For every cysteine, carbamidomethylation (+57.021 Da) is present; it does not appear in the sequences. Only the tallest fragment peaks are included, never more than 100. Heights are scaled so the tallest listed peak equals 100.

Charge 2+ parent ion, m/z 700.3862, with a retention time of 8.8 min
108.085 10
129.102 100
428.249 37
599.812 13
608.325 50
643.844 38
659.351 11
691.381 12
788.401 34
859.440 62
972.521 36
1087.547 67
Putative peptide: LAKDLAENNKGAR, 0.99
Modified residues: none | Monoisotopic mass: 1398.7579 Da | Error: -0.1 ppm | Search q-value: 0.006 | Observed mass: 1398.758 Da | Order not fixed by the main ion series: N8-R13
Assigned peaks: 1087.547 is y10; 859.440 is y8; 608.325 is y11(2+); 643.844 is y12(2+); 428.249 is b4; 972.521 is y9; 788.401 is y7; 599.812 is y11-NH3(2+); 691.381 is prec-H2O(2+); 659.351 is y6

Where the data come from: Cleaved with trypsin. Instrument: Q Exactive HF.